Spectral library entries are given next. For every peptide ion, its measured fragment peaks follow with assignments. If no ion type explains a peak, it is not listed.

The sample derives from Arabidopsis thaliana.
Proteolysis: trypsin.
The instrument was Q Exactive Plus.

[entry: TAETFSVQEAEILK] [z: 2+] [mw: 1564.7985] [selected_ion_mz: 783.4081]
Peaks
120.081/38% = imm F
129.103/19% = y1-H2O
130.086/13% = y1-NH3
145.097/78% = a2
147.113/20% = y1
173.092/100% = b2
201.087/14% = int. AE
207.112/13% = int. FS-CO
213.087/18% = int. ET-H2O
217.098/10% = int. FS-H2O
228.134/22% = int. VQ
231.096/10% = int. ET
235.107/18% = int. FS
260.197/21% = y2
284.124/10% = b3-H2O
302.133/38% = b3
315.165/10% = int. SVQ
373.280/10% = y3
385.173/19% = b4-H2O
403.186/19% = b4
502.322/14% = y4
532.241/10% = b5-H2O
573.361/19% = y5
702.398/24% = y6
812.455/9% = y7-H2O
813.436/21% = y7-NH3
830.459/46% = y7
929.528/27% = y8
1016.560/88% = y9
1163.631/49% = y10
1264.677/40% = y11
1393.728/16% = y12
Certainty: confident